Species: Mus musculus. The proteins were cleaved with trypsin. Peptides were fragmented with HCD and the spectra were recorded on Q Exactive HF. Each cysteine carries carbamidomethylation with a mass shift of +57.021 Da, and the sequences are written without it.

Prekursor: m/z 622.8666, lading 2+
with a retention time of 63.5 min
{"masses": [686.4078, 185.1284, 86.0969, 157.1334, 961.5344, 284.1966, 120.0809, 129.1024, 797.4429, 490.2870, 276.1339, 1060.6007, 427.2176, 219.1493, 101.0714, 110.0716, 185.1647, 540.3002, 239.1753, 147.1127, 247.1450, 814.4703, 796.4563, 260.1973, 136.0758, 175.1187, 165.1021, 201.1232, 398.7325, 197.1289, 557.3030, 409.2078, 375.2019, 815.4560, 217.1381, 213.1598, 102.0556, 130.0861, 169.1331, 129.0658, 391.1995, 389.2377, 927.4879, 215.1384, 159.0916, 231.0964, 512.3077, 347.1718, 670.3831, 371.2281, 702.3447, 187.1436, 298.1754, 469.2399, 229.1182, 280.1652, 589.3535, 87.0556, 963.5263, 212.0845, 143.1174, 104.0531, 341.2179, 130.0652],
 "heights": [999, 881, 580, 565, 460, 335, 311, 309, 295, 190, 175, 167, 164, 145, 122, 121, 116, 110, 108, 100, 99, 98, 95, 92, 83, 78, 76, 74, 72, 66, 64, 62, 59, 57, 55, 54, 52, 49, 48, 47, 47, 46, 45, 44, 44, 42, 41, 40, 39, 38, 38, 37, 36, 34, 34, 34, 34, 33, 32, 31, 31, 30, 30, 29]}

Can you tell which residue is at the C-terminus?
That is lysine (K).

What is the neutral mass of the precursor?
1243.719 Da = 2 × (m/z − 1.00728).

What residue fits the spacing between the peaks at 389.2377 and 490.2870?
Here the gap is 101.0493, a match for threonine (T) with its residue mass of 101.0477.

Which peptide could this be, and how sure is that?
ALVFQPVTELK (99%)

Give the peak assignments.
y1 at 147.1127 | y2 at 260.1973 | y3 at 389.2377 | y4 at 490.2870 | y5 at 589.3535 | y6 at 686.4078 | y7 at 814.4703 | y8 at 961.5344 | y9 at 1060.6007 | b2 at 185.1284 | b3 at 284.1966 | y1-H2O at 129.1024 | y1-NH3 at 130.0861 | y3-H2O at 371.2281 | y7-H2O at 796.4563 | y7-NH3 at 797.4429 | y7-H2O 2+ at 398.7325 | a2 at 157.1334 | int. PV-CO at 169.1331 | int. LV-CO at 185.1647 | int. PV at 197.1289 | int. VT at 201.1232 | int. LV at 213.1598 | int. VF-CO at 219.1493 | int. TE at 231.0964 | int. VF at 247.1450 | int. FQ at 276.1339 | int. PVT-H2O at 280.1652 | int. PVT at 298.1754 | int. VFQ at 375.2019 | int. PVTE at 427.2176 | int. PVTEL at 540.3002 | immonium L/I at 86.0969 | immonium Q at 101.0714 | immonium E at 102.0556 | immonium F at 120.0809